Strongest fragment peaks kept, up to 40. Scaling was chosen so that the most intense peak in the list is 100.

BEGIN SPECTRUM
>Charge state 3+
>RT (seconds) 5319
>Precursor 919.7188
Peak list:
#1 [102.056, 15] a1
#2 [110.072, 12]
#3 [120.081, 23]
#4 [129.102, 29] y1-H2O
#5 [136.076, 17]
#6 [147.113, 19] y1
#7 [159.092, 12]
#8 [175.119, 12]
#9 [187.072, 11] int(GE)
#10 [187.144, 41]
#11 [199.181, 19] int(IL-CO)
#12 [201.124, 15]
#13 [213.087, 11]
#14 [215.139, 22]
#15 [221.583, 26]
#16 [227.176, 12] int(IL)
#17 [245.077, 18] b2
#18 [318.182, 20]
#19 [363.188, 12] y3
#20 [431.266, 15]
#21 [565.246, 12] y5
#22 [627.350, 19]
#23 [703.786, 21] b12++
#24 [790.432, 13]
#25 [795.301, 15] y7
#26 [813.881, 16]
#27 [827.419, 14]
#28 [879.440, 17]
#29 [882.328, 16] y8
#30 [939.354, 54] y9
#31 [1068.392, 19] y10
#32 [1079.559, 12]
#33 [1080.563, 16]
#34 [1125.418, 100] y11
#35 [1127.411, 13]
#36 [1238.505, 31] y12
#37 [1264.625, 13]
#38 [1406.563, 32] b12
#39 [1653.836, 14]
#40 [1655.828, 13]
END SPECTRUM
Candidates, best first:
1. EDLESMDKEVDDILGEGSDDSDSEK: 90%
Error: +0.1 ppm | Bond coverage: 11 of 24 | Observed mass: 2756.135 Da | Order not fixed by the main ion series: E1-D2, L3-D12, S21-D22, S23-E24

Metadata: This sample is of Homo sapiens origin. Recorded for this sample: material: bladder tissue; method: LC-MS/MS, Q Exactive HF. Protease: trypsin. Dissociation method: HCD.